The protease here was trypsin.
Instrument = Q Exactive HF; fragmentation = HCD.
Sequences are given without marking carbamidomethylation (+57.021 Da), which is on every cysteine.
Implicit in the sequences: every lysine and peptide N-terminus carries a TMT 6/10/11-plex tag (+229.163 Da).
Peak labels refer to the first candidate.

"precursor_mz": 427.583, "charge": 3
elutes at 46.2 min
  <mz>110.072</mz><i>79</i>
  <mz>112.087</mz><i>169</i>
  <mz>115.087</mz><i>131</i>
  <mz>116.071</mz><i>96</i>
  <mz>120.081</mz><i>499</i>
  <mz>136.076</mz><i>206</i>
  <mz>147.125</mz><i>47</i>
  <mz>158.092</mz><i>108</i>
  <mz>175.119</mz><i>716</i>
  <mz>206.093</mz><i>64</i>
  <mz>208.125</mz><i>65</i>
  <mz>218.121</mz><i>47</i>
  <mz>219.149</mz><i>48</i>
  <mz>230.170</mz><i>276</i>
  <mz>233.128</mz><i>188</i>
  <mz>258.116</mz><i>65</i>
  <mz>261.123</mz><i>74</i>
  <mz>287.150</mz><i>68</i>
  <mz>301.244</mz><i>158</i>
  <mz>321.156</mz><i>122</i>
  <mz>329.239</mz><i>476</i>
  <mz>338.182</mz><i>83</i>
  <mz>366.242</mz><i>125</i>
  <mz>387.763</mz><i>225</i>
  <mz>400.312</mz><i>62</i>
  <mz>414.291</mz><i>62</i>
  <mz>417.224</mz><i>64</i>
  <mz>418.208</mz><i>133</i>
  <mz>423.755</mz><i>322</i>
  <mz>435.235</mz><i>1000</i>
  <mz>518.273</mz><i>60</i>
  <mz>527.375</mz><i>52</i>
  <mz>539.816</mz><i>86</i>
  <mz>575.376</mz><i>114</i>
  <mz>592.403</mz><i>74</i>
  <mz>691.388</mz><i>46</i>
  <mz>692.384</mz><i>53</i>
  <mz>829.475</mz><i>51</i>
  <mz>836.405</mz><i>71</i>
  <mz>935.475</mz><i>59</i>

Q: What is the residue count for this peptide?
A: It has 8 residues.

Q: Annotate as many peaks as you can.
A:
| m/z | ion |
|---|---|
| 175.119 | y1+ |
| 338.182 | y2+ |
| 435.235 | y3+ |
| 218.121 | y3++ |
| 329.239 | b1+ |
| 575.376 | b3+ |
| 366.242 | b4++ |
| 423.755 | b5++ |
| 158.092 | y1-NH3+ |
| 321.156 | y2-NH3+ |
| 417.224 | y3-H2O+ |
| 418.208 | y3-NH3+ |
| 836.405 | y6-NH3+ |
| 935.475 | y7-NH3+ |
| 829.475 | b5-NH3+ |
| 301.244 | a1+ |
| 400.312 | a2+ |
| 233.128 | PY-CO internal |
| 261.123 | PY internal |
| 518.273 | VFRD internal |
| 112.087 | imm R-NH3 |
| 120.081 | imm F |
| 136.076 | imm Y |
| 230.170 | tag ion |

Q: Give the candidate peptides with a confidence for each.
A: VVFRDPYR
Conf.: 0.99